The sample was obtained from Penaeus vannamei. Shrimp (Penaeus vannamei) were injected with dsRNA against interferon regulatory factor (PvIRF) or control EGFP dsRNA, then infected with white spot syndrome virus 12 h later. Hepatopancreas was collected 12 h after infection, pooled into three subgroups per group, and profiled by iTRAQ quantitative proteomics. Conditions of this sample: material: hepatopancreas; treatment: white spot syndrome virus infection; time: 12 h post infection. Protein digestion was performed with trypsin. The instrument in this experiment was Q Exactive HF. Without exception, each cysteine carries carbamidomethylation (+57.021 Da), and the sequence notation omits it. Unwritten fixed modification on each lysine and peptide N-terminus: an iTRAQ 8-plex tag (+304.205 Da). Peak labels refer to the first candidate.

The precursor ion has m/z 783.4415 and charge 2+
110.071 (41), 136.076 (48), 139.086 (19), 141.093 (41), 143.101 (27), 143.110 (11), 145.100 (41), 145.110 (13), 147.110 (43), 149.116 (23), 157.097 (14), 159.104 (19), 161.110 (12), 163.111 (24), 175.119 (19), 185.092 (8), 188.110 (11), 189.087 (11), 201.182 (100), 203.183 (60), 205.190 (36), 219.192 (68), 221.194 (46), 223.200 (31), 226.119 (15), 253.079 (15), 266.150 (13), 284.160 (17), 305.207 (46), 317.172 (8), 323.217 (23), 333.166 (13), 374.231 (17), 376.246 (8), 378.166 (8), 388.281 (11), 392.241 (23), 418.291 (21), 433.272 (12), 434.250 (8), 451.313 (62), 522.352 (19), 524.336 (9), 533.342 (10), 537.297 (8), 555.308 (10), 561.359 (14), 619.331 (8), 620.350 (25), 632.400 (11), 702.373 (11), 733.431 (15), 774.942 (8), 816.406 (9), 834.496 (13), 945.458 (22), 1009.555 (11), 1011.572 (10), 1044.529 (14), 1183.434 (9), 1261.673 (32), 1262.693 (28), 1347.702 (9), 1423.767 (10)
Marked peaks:
m/z 451.313: y1 +K
m/z 522.352: y2 +A
m/z 1011.572: y6
m/z 392.241: b1 +S
m/z 555.308: b2 +Y
m/z 702.373: b3 +F
m/z 816.406: b4 +N
m/z 945.458: b5 +E
m/z 1044.529: b6 +V
m/z 733.431: y4-NH3
m/z 537.297: b2-H2O
m/z 136.076: immonium Y
What it could be:
  SYFNEVAK: confident, 99%
Elemental formula: C58[13C]14H112N16[15N]2O20
Calculated monoisotopic mass: 1564.8711 Da
Share of listed intensity explained: 18%
Bond coverage: 7 of 7
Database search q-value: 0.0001
Protein's organism: Penaeus vannamei
Precursor neutral mass: 1564.868 Da
Specificity: one end was not made by the enzyme
Residues whose order the peaks leave open: none